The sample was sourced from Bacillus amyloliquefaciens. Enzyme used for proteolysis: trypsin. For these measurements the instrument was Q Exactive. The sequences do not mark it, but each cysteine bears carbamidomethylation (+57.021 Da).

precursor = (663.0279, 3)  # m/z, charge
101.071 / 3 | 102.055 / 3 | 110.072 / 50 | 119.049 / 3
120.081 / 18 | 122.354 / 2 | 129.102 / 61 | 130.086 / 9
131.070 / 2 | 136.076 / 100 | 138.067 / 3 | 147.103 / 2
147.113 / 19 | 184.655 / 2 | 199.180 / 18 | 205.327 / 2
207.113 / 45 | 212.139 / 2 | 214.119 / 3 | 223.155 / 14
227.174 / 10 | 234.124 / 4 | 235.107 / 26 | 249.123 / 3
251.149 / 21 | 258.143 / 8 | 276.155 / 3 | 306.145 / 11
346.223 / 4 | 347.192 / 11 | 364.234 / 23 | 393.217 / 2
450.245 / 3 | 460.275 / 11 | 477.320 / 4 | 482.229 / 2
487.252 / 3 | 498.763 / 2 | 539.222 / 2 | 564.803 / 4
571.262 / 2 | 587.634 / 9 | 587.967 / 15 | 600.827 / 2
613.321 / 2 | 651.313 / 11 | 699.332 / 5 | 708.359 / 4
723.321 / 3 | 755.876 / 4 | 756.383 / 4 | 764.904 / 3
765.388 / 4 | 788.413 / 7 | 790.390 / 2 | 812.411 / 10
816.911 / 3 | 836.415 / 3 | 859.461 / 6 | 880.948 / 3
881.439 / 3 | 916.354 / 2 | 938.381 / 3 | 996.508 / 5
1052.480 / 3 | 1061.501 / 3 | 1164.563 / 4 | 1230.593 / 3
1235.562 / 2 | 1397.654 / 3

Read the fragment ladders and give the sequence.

At charge 3+, a precursor m/z of 663.0279 gives a neutral mass of 1986.062 Da.

Reading the y ions from the C-terminus, with water plus a proton (19.018) as the start:
y1 147.113: +128.095 = K
y2 276.155: +129.042 = E
y3 347.192: +71.037 = A
y4 460.275: +113.083 = L/I
y? 788.413: +328.138 = an unassigned stretch
y? 859.461: +71.048 = A
y? 996.508: +137.047 = H
y? 1397.654: +401.146 = an unassigned stretch
Beyond the last y ion, up to the whole peptide (MH+): 589.42 = an unassigned stretch

For the b series, read from the N-terminus and start from a proton (1.007):
b2 227.174: +226.167 = tentatively L/I + L/I
b3 364.234: +137.060 = H
b4 477.320: +113.086 = L/I

From b 477.320, y 1397.654 and the neutral mass: 113.10 = L/I

Combined: [226.167]HLL[401.146]HA[328.138]LAEK. These steps give only the mass of each gap. L = Leu or Ile.

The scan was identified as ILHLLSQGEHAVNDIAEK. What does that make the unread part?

- IL: calculated 226.168, observed 226.167
- SQGE: calculated 401.155, observed 401.146
- VND: calculated 328.138, observed 328.138
Whole peptide: calculated 1986.053 Da, measured 1986.062.

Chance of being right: 99%
Matched peaks: 129.102 (y1-H2O) | 110.072 (imm(H)) | 364.234 (b3) | 147.113 (y1) | 199.180 (a2) | 587.967 (y16(3+) M+1) | 460.275 (y4) | 347.192 (y3) | 812.411 (y15(2+)) | 227.174 (b2) | 130.086 (y1-NH3) | 587.634 (y16(3+)) | 258.143 (y2-H2O) | 788.413 (y7) | 859.461 (y8) | 699.332 (y13(2+)) | 996.508 (y9) | 756.383 (y14(2+) M+1) | 755.876 (y14(2+)) | 477.320 (b4) | 346.223 (b3-H2O) | 564.803 (b10(2+)) | 1164.563 (y11-H2O) | 276.155 (y2) | 102.055 (imm(E)) | 880.948 (y16(2+)) | 101.071 (imm(Q)) | 1397.654 (y13) | 498.763 (y9(2+))